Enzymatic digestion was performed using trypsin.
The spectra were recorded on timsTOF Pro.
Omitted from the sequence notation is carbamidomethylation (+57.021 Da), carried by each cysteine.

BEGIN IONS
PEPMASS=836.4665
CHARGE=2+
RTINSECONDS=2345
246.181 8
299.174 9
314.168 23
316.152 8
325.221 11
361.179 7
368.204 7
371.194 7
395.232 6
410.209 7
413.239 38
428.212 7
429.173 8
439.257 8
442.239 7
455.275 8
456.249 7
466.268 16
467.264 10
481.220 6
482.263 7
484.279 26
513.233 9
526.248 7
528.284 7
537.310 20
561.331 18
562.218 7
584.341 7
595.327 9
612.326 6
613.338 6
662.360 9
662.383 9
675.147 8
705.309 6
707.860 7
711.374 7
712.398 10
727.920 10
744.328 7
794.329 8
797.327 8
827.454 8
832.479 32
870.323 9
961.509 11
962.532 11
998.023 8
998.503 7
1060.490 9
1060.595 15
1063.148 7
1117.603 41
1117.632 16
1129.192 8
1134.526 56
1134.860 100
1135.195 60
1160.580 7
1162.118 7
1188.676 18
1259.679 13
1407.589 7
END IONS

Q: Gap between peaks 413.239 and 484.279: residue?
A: The gap comes to 71.040. The residue that fits is alanine (A), residue mass 71.037.

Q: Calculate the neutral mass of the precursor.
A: The neutral mass is 1670.918 Da, from (m/z − 1.00728) × 2.

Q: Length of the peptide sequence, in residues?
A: Length: 17 residues.

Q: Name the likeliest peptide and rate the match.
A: EALVAAGVEGLTVSEVK
Probability correct: 0.99
Next best: none found

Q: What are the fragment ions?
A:
  246.181 y2
  299.174 internal-VAAG
  314.168 b3
  316.152 internal-VSE
  395.232 b4-H2O
  413.239 b4
  466.268 b5-H2O
  484.279 b5
  537.310 b6-H2O
  561.331 y5
  584.341 a7
  612.326 b7
  662.383 y6
  727.920 y15-NH3++
  827.454 p-H2O++
  832.479 y8
  961.509 y9
  1060.595 y10
  1117.603 y11
  1259.679 y13

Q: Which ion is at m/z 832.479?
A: m/z 832.479 is due to y8, that is, the last 8 residues (GLTVSEVK), charge 1+.

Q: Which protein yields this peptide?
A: Nitrogen regulatory protein P-II (glnK, A0A0H3C7U8), residues 18 to 34.